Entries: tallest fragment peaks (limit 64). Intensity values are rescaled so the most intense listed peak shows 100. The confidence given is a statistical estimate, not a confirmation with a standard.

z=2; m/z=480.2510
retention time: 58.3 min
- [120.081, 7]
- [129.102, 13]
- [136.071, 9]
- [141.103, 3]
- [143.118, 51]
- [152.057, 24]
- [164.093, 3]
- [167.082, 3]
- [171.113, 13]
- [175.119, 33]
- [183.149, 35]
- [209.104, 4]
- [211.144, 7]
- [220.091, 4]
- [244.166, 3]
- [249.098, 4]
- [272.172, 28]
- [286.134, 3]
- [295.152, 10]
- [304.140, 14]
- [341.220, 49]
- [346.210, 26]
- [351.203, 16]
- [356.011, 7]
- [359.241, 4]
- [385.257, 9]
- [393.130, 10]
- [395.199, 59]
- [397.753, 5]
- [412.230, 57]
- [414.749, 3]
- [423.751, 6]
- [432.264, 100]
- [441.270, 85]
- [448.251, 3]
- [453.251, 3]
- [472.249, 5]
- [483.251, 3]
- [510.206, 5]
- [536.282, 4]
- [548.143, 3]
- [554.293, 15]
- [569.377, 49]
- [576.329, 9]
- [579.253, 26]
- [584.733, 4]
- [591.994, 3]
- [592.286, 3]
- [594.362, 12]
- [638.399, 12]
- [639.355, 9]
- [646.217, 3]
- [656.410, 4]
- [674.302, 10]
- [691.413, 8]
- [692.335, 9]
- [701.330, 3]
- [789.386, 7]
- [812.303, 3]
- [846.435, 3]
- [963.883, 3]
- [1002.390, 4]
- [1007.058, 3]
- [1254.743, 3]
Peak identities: y(2) (244.17), y(3) (341.22), y(5) (579.25), y(6) (692.34), y(7) (789.39), y(7) 2+ (395.20), b(2) (171.11), y(1)-H2O (129.10), y(6)-H3PO4 (594.36), y(7)-H3PO4 (691.41), y(7)-H3PO4 2+ (346.21), a(2) (143.12)
Candidate: AVPIGT(ph)PPK
Posterior probability: 99%
Competing matches: -
Modifications: phosphorylation on T6; Molecular formula: C41H71N10O14P; Calculated mass: 958.4889 Da; Explained intensity: 30%; Bond coverage: 5 of 8; Organism: Homo sapiens; Precursor neutral mass: 958.487 Da

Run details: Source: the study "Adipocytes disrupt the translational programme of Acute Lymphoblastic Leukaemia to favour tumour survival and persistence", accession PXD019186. The sample analysed here came from Homo sapiens. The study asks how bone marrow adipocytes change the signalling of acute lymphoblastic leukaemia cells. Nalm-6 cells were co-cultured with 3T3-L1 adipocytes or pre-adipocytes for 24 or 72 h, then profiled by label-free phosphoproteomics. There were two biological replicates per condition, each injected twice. Conditions of this sample: strain: Nalm-6; material: leukaemia cells isolated from co-culture; health: acute lymphoblastic leukaemia; medium: RPMI 1640 with 10% FBS; extract: phosphopeptides (TiO2 enrichment). Protease used: trypsin. What were the spectra measured on? Q Exactive.